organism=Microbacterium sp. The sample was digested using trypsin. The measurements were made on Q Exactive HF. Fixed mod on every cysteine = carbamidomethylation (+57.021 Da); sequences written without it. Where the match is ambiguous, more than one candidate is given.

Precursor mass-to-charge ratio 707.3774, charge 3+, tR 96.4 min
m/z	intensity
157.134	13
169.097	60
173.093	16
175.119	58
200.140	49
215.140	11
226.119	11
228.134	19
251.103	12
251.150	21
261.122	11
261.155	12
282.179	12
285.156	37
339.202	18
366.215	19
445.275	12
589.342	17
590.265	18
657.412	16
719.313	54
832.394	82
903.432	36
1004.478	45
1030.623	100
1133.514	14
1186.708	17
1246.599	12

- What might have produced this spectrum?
  HLDKLVPALETALENWDR - 0.99

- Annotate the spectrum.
  169.097 is internal PA; 173.093 is internal TA; 175.119 is y(1); 251.150 is b(2); 282.179 is internal PAL; 589.342 is b(5)-18; 590.265 is y(4); 719.313 is y(5); 832.394 is y(6); 903.432 is y(7); 1004.478 is y(8); 1133.514 is y(9); 1246.599 is y(10)

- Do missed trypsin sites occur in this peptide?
  The count is 1, after K4.

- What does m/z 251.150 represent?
  The peak at m/z 251.150 is b(2): the first 2 residues (HL), charge 1+.

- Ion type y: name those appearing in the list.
  y1, y4, y5, y6, y7, y8, y9 and y10.